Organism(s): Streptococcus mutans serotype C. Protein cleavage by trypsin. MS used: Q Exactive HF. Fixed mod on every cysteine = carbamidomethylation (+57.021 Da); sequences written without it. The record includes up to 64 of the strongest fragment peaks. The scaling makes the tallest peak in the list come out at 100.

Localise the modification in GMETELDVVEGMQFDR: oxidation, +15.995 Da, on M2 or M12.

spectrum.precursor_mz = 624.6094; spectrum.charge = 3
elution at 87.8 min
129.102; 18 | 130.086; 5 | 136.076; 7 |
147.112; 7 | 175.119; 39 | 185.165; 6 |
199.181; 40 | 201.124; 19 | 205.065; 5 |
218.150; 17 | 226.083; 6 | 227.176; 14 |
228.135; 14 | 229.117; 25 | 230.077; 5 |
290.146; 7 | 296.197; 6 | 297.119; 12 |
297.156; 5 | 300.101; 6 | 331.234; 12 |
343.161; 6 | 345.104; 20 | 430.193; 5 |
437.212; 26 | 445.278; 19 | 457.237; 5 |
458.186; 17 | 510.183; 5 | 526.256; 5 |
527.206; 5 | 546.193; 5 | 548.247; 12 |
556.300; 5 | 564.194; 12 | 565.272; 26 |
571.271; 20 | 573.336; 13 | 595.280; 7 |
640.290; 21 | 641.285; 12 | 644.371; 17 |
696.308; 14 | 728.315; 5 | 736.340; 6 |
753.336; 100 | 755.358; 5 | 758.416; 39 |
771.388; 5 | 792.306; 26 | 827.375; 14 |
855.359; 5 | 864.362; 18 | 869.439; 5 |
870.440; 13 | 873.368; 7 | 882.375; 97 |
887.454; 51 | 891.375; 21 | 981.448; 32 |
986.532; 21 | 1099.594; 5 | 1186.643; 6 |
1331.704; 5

Result: site M2, GM[Oxidation]ETELDVVEGMQFDR. It is M2, and not M12, that fits y6 at 753.336, y7 at 882.375 and y8 at 981.448.

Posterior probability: 0.99
Annotation: y1 175.119; internal LD-CO 201.124; b2 205.065; internal LD 229.117; y2 290.146; y3 437.212; b5-H2O 546.193; y4-NH3 548.247; b5 564.194; y4 565.272; y5 696.308; y6 753.336; b7 792.306; b8-CH4SO 827.375; y7-H2O 864.362; b8-H2O 873.368; y7 882.375; b8 891.375; y8 981.448
Probable second peptide in the scan: IIDDNLSLVENAQNLAK, charge 3, m/z 624.00; its peaks: y1 147.112; y2 218.150; b2 227.176; y3 331.234; y4 445.278; b5 571.271; y5 573.336; y6 644.371; y7 758.416; b7 771.388; y8 887.454; y11 1186.643